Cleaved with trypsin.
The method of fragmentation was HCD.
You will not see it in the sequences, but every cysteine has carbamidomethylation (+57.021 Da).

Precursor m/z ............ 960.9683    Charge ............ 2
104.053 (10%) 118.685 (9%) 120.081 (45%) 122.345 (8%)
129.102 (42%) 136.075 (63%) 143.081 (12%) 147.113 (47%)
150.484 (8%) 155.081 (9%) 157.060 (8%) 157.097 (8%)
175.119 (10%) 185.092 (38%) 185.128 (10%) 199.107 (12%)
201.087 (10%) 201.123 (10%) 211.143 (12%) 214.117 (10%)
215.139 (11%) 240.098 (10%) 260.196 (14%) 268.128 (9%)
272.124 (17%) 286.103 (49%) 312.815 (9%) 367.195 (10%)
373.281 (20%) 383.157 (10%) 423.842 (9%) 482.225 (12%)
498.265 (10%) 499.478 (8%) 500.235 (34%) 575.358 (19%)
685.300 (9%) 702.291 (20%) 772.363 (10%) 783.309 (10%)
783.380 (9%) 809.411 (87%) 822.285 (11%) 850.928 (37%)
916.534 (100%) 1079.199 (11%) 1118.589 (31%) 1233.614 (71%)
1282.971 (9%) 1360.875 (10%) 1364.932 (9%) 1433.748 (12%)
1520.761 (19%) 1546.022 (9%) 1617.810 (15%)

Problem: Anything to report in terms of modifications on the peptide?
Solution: None to report.

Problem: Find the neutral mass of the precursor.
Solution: Neutral mass = 2 × (m/z − 1.00728) = 1919.922 Da.

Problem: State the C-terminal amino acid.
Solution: K (lysine).

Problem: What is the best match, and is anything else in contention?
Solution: DSTPSSLDSDPLMAMLLK - almost certain, 99%

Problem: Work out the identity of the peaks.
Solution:
y1 147.113
y2 260.196
y3 373.281
y5 575.358
y8 916.534
y10 1118.589
y11 1233.614
y13 1433.748
y14 1520.761
y15 1617.810
y15^2+ 809.411
y1-H2O 129.102
y16-H2O^2+ 850.928
b3-H2O 286.103
b4-H2O 383.157
internal-PS-CO 157.097
internal-PS 185.092
internal-TP 199.107
internal-SL 201.123
internal-PL 211.143
internal-PSS 272.124
internal-PSSLD 500.235
immonium M 104.053